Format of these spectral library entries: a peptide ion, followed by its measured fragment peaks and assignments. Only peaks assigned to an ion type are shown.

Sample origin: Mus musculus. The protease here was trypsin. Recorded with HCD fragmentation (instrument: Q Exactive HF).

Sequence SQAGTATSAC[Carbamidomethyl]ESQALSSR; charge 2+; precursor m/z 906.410
{1296.578, 100}[y12] {1195.538, 86}[y11] {216.098, 81}[b2] {1108.515, 66}[y10]
{1037.463, 55}[y9] {175.119, 45}[y1] {1367.602, 44}[y13] {1596.716, 39}[y16]
{1525.672, 39}[y15] {349.182, 36}[y3] {287.133, 17}[b3] {748.395, 17}[y7]
{877.431, 16}[y8] {533.305, 14}[y5] {462.261, 10}[y4] {1177.514, 10}[y11-H2O]
{498.227, 9}[b6-H2O] {1468.638, 9}[y14] {344.150, 9}[b4] {262.149, 8}[y2]
Probability: 99%

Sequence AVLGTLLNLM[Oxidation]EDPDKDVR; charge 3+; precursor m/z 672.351
{274.186, 100}[y2] {143.117, 100}[a2] {171.112, 64}[b2] {729.387, 55}[y6]
{254.149, 36}[internal LGT-H2O] {175.119, 35}[y1] {272.159, 28}[internal LGT] {1120.485, 16}[y9]
{1056.485, 14}[y9-CH4SO] {517.306, 12}[y4] {1347.617, 12}[y11] {341.218, 11}[b4]
{973.459, 7}[y8] {385.244, 7}[internal LGTL] {158.092, 7}[y1-NH3] {844.404, 7}[y7]
{1233.564, 6}[y10] {730.845, 5}[y12++]
Probability: 99%